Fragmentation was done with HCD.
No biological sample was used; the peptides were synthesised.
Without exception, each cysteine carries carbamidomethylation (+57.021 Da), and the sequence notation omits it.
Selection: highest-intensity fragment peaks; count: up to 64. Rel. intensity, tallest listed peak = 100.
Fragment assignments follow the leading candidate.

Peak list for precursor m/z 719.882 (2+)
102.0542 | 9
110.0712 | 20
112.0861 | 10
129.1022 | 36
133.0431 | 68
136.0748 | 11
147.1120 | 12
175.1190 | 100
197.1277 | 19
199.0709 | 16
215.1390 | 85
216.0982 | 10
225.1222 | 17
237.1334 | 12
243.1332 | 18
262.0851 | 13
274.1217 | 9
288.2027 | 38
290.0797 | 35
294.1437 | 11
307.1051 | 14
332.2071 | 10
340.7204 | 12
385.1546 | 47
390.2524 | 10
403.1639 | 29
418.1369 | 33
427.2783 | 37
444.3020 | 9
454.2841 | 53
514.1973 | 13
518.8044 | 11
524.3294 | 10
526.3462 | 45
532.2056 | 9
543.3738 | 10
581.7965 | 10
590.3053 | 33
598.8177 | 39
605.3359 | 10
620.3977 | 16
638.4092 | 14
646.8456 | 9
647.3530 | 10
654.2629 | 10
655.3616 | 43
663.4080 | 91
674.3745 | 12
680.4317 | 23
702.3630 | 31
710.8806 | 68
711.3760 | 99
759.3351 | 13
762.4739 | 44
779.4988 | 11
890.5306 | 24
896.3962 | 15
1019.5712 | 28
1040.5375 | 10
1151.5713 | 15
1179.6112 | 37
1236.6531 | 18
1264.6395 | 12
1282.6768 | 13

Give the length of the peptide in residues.
It contains 11 residues.

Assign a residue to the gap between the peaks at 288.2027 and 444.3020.
The spacing of 156.0993 matches arginine (R), whose residue mass is 156.1011.

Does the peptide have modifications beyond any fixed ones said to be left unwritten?
No modification to report.

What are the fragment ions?
175.1190 is y(1), 288.2027 is y(2), 444.3020 is y(3), 543.3738 is y(4), 680.4317 is y(5), 340.7204 is y(5) 2+, 779.4988 is y(6), 390.2524 is y(6) 2+, 454.2841 is y(7) 2+, 518.8044 is y(8) 2+, 598.8177 is y(9) 2+, 655.3616 is y(10) 2+, 243.1332 is b(2), 403.1639 is b(3), 532.2056 is b(4), 759.3351 is b(6), 896.3962 is b(7), 1151.5713 is b(9), 1264.6395 is b(10), 427.2783 is y(3)-NH3, 526.3462 is y(4)-NH3, 663.4080 is y(5)-NH3, 332.2071 is y(5)-NH3 2+, 762.4739 is y(6)-NH3, 890.5306 is y(7)-NH3, 1019.5712 is y(8)-NH3, 1179.6112 is y(9)-NH3, 590.3053 is y(9)-NH3 2+, 646.8456 is y(10)-NH3 2+, 225.1222 is b(2)-H2O, 385.1546 is b(3)-H2O, 514.1973 is b(4)-H2O, 102.0542 is a(1), 215.1390 is a(2), 1236.6531 is a(10), 710.8806 is precursor-H2O 2+, 711.3760 is precursor-NH3 2+, 237.1334 is VH internal, 262.0851 is CE-CO internal, 274.1217 is LC internal, 290.0797 is CE internal, 418.1369 is CEQ internal, 110.0712 is imm(H), 112.0861 is imm(R-NH3), 133.0431 is imm(C(cam)), 647.3530 is y(10)-NH3 2+ 13C

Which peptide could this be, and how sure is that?
ELCEQVHVRLR (confidence 99%)

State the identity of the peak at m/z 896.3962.
The ion observed at m/z 896.3962 is b(7). It represents the first 7 residues (ELCEQVH), charge 1+.

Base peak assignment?
The annotation at m/z 175.1190 is y(1), which stands for the last residue (R), charge 1+.